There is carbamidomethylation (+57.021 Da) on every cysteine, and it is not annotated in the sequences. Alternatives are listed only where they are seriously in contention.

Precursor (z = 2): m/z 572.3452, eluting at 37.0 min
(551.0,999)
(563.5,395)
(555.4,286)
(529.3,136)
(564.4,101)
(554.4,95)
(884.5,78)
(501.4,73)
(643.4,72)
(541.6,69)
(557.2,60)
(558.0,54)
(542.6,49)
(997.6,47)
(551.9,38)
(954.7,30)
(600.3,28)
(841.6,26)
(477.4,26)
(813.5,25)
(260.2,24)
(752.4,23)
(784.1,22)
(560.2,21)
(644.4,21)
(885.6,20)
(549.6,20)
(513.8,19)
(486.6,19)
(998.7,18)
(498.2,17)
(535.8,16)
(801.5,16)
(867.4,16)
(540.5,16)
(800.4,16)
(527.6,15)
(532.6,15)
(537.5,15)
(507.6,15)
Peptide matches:
#1 (carb)-RLKSDGLALK	0.20
#2 RLK(carb)SDGLALK	0.10
#3 none of these	0.70
These differ only in where the modification sits.
What each peak is, taking the likeliest candidate: y2+ 260.2, y5+ 501.4, precursor-H2O++ 563.5, b5+ 643.4, b5+ isotope 644.4, b8+ 884.5, b8+ isotope 885.6, b9+ 997.6, b9+ isotope 998.7

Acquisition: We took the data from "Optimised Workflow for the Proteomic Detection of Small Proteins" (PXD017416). Source species: Bacillus subtilis subsp. subtilis str. 168. Sample details: strain: 168 trp+; material: cells; extract: Lys-C digest; method: LTQ Orbitrap Elite, CID. The method of fragmentation was CID. Fragment tolerance: 0.5 m/z.